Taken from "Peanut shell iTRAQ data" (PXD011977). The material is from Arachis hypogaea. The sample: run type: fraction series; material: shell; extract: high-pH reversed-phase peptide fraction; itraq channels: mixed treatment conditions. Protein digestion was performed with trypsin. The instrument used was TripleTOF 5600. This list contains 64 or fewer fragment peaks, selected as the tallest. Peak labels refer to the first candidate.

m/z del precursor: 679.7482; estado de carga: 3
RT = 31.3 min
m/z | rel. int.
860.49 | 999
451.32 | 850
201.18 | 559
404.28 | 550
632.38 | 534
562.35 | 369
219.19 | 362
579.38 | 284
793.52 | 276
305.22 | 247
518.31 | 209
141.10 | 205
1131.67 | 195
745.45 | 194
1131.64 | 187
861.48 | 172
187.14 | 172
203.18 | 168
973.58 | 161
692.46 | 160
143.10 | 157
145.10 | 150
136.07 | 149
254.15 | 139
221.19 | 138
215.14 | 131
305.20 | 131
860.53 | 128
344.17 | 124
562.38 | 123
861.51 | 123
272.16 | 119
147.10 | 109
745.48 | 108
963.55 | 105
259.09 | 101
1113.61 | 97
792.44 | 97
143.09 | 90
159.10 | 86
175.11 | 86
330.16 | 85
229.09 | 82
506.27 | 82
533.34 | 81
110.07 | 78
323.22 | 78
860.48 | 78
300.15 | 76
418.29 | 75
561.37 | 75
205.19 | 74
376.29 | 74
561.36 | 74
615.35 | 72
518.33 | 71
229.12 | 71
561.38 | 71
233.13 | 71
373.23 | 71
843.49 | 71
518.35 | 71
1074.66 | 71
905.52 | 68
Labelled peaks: 451.32 = y1; 404.28 = b1; 632.38 = b3; 562.35 = y2-NH3; 579.38 = y2; 793.52 = y4; 305.22 = cleaved tag; 745.45 = b4; 1131.64 = b8; 973.58 = b6; 692.46 = y3; 272.16 = int(LTG); 1113.61 = b8-H2O; 860.48 = b5; 376.29 = a1; 615.35 = b3-NH3; 518.33 = b2
Leading candidate: (itraq8)-VNNLDLTGITLQK(itraq8)
Match confidence: 0.99
PTMs: an iTRAQ 8-plex tag on the N-terminus and an iTRAQ 8-plex tag on K13 | Monoisotopic mass: 2036.2091 Da | Precursor error: +6.7 ppm | Order taken from the database: T7-G8